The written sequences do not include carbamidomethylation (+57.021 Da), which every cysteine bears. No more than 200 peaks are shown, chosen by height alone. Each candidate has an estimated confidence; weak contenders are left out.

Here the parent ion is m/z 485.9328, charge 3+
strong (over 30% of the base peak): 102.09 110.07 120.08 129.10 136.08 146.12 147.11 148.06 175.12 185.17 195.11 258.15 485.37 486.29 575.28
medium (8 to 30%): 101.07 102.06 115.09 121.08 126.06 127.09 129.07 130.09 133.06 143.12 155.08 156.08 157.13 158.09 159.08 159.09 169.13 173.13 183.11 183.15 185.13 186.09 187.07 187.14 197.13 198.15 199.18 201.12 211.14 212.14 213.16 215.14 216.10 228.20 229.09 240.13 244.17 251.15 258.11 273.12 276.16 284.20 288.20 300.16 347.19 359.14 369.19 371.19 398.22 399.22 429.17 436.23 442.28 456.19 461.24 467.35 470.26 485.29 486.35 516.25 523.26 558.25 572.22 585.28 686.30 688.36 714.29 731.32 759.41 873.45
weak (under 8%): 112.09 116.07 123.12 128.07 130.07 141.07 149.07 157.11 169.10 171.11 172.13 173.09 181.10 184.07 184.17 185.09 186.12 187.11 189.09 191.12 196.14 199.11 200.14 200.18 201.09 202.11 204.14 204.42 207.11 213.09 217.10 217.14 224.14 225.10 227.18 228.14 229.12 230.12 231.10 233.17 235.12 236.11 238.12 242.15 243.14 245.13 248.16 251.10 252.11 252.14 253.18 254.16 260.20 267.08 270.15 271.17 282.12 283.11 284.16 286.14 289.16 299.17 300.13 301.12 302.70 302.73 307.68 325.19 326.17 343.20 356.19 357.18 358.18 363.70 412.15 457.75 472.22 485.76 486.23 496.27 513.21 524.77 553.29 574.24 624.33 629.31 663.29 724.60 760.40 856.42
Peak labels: {"147.11": "y1", "276.16": "y2", "347.19": "y3", "461.24": "y4", "575.28": "y5", "688.36": "y6", "759.41": "y7", "873.45": "y8", "213.16": "b2", "284.20": "b3", "399.22": "b4", "470.26": "b5", "129.10": "y1-18", "130.09": "y1-17", "258.15": "y2-18", "130.07": "y2-17(2+)", "558.25": "y5-17", "371.19": "y7-18(2+)", "856.42": "y8-17", "185.17": "a2", "258.11": "ADA internal", "299.17": "ALN internal", "429.17": "NNAE internal", "102.06": "E immonium"}
Peptide call: VLADALNAINNAEK (confidence 99%)
Mods: none; Chemical formula: C62H106N18O22; Intensity explained: 22%; Cleavages seen: 12 of 13; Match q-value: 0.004; Measured neutral mass: 1454.777 Da

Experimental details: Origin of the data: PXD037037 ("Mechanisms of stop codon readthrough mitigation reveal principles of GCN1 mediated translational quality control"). Species listed for the study: Caenorhabditis elegans and Homo sapiens. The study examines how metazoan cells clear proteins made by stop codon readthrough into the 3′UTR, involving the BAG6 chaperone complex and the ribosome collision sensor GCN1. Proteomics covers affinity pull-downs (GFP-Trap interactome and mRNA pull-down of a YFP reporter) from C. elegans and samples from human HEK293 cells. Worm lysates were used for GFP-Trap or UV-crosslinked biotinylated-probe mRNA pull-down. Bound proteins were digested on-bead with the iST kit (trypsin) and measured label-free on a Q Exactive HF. Protein cleavage by trypsin. Instrument = Q Exactive HF; fragmentation = HCD.